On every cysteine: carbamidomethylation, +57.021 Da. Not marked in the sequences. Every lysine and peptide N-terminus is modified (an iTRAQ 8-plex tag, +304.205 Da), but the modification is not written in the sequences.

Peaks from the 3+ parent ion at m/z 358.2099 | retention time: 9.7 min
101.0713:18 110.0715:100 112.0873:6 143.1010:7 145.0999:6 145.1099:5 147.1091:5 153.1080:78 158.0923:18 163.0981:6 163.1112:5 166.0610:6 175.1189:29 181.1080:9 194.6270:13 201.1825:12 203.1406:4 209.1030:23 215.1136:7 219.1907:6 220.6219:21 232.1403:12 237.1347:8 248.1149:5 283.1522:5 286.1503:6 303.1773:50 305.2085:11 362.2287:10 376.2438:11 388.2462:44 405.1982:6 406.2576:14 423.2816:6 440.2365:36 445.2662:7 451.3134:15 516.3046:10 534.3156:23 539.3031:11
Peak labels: imm. Q at 101.0713 | imm. H at 110.0715 | imm. R-NH3 at 112.0873 | y1-NH3 at 158.0923 | y1 at 175.1189 | internal-HA-CO at 181.1080 | internal-HA at 209.1030 | y2-NH3 at 215.1136 | y4 2+ at 220.6219 | y2 at 232.1403 | internal-VH at 237.1347 | y3-NH3 at 286.1503 | y3 at 303.1773 | b1 at 406.2576 | y4 at 440.2365 | b2-H2O at 516.3046 | b2 at 534.3156 | y5 at 539.3031
Possible peptides: {"TQVHAGR": "99%"}
Modified residues: only the fixed ones; Intensity explained: 59%; Protein: Basement membrane-specific heparan sulfate proteoglycan core protein (HSPG2, P98160); Location: 1965-1971; Precursor neutral mass: 1071.608 Da; Order taken from the database: none

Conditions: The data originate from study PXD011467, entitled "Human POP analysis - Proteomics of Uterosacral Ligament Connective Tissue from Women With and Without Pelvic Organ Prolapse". This one is from Homo sapiens. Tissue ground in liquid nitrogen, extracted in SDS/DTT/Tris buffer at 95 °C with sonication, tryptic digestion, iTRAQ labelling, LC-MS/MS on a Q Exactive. Experimental condition: material: uterosacral ligament connective tissue. Digestion of the proteins employed trypsin. The instrument in this experiment was Q Exactive.